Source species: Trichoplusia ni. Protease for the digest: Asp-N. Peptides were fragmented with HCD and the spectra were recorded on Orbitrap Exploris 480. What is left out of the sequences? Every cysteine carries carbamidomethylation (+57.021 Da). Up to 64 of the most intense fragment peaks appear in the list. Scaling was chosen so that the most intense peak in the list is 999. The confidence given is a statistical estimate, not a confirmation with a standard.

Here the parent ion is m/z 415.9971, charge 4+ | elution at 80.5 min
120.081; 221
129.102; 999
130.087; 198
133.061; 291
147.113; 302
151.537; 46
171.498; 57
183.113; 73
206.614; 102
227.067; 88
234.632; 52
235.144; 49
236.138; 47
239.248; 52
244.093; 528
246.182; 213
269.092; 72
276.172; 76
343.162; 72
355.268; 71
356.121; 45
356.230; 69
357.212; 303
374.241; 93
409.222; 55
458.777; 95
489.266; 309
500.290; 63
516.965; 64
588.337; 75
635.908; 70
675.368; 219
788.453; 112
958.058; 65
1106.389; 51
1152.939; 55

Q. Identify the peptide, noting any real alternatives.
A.
#1 DQFKLLKISVDQVK (99%)

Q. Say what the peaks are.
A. 147.11: y1, 246.18: y2, 374.24: y3, 489.27: y4, 588.34: y5, 675.37: y6, 788.45: y7, 458.78: y8(2+), 635.91: y11(2+), 244.09: b2, 129.10: y1-18, 130.09: y1-17, 356.23: y3-18, 357.21: y3-17, 227.07: b2-17, 276.17: internal FK, 343.16: internal VDQ, 355.27: internal KLL, 120.08: imm(F)

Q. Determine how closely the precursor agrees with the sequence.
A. The calculated value is m/z 415.9963, and the resulting error is +2.0 ppm.

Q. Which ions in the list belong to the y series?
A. y1, y2, y3, y4, y5, y6, y7, y8 and y11.

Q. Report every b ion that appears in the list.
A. b2.

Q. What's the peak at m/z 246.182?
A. m/z 246.182 is y2: the last 2 residues (VK), charge 1+.